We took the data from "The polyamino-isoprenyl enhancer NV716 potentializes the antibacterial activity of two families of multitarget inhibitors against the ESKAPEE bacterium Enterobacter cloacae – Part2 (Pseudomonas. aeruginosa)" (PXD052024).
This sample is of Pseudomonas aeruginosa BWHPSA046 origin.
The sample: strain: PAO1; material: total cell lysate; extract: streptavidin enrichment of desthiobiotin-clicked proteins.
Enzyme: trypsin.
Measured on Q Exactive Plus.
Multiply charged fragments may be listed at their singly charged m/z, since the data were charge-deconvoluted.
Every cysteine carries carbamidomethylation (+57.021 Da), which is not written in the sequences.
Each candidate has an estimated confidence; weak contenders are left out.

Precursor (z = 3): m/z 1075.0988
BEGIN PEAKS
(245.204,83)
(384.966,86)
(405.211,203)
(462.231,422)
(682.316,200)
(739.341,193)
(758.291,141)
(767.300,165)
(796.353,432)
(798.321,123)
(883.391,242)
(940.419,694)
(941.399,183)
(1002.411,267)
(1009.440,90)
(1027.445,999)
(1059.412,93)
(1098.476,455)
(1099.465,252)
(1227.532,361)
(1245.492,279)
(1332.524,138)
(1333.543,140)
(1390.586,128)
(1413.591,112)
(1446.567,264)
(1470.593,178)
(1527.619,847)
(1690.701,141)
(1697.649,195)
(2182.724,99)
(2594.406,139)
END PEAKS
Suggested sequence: GGSGGSHGGGSGFGGESGGSYGGGEEASGSGGGYGGGSGK
Certainty: 99%
Could also be: none
Formula: C127H183N43O57
Theoretical neutral mass: 3222.2743 Da
Precursor error: +0.1 ppm
Explained intensity: 86%
Bonds covered: 20 of 39
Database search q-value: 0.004
Source protein: Keratin, type I cytoskeletal 9 (KRT9, P35527)
Species: Homo sapiens
Stretches of unproven order: G1-S11, G12-F13, G15-E16, G24-E25, G33-Y34, G36-K40
Annotated peaks:
* 1027.445 = y13
* 1527.619 = y19
* 940.419 = y12
* 1098.476 = y14
* 796.353 = y10
* 462.231 = y6
* 1227.532 = y15
* 1245.492 = b16
* 1002.411 = b13
* 1446.567 = b19
* 883.391 = y11
* 405.211 = y5
* 682.316 = y8
* 739.341 = y9
* 1470.593 = y18
* 767.300 = b20^2
* 1690.701 = y20
* 758.291 = b20-H2O^2
* 1333.543 = y33-H2O^2
* 1332.524 = b17
* 798.321 = b11
* 1413.591 = y17
* 1059.412 = b14
* 1009.440 = y13-H2O